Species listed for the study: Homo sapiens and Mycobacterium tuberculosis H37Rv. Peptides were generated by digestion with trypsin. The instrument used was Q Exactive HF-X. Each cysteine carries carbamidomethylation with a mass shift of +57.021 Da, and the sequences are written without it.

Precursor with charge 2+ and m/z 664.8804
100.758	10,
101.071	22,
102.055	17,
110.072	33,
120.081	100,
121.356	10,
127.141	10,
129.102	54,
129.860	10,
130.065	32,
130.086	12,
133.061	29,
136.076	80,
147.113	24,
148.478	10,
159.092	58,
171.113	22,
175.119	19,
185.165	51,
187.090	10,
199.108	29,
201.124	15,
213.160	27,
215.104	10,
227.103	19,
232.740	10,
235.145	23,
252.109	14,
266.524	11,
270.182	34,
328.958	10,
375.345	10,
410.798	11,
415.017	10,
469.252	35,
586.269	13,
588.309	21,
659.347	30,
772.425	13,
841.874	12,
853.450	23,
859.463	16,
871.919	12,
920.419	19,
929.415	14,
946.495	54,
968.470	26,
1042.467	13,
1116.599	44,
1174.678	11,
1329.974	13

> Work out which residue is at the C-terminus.
R, that is, arginine.

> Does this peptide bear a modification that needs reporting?
Yes, as follows: deamidation on N13.

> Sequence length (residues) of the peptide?
Number of residues: 14.

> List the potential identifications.
VIGLSSIAGIAGN[Deamidated]R
Estimated confidence: high

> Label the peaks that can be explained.
175.119 [y1], 588.309 [y6], 659.347 [y7], 772.425 [y8], 859.463 [y9], 946.495 [y10], 1116.599 [y12], 213.160 [b2], 270.182 [b3], 185.165 [a2]

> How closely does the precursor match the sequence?
m/z (calc) = 664.8803; error = +0.2 ppm.

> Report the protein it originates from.
3-oxoacyl-[acyl-carrier-protein] reductase [NADH] (fabG4, I6Y778, Mycobacterium tuberculosis), residues 342 to 355.

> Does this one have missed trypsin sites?
None present.